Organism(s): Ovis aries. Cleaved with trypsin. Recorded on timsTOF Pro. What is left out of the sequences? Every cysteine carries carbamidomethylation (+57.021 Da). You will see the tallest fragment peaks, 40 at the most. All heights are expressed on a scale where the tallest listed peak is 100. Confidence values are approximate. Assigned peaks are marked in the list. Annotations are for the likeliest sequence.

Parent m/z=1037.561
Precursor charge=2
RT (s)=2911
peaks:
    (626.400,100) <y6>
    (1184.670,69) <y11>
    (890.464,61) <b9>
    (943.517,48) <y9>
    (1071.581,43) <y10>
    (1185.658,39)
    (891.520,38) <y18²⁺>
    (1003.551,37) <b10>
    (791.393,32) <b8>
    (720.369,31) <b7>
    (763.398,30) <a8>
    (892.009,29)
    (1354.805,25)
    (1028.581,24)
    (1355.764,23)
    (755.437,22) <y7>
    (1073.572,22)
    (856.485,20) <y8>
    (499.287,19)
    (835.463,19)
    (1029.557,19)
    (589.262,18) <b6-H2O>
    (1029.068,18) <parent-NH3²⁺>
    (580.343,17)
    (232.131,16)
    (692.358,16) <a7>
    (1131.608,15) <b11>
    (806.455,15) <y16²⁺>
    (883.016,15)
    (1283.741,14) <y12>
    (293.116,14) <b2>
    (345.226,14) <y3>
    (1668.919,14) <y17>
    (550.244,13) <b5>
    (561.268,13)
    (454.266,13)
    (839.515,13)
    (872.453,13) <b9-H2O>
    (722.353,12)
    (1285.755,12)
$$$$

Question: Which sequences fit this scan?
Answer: YELGSGLAVLQSTEPLALGR (99%)

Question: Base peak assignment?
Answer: m/z 626.400 is due to y6, that is, the last 6 residues (PLALGR), charge 1+.